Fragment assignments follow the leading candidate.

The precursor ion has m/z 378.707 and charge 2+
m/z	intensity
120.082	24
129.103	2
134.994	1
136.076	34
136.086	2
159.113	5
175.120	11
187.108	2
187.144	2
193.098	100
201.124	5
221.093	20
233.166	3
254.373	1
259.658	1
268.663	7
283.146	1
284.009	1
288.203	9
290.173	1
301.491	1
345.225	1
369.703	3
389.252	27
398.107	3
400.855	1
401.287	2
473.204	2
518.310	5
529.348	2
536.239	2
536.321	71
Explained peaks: y1 (175.120) | y2 (288.203) | y3 (389.252) | y4 (536.321) | y4 2+ (268.663) | b2 (221.093) | y4-H2O (518.310) | y4-H2O 2+ (259.658) | a2 (193.098) | precursor-H2O 2+ (369.703) | F immonium (120.082) | Y immonium (136.076)
Best hit: YGFTLR
Chance of being right: 40%
Other possibilities: YGFTIR [40%]; none of these [20%]
Observed mass: 755.399 Da

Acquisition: The sample was prepared from Homo sapiens. Fragmentation by HCD.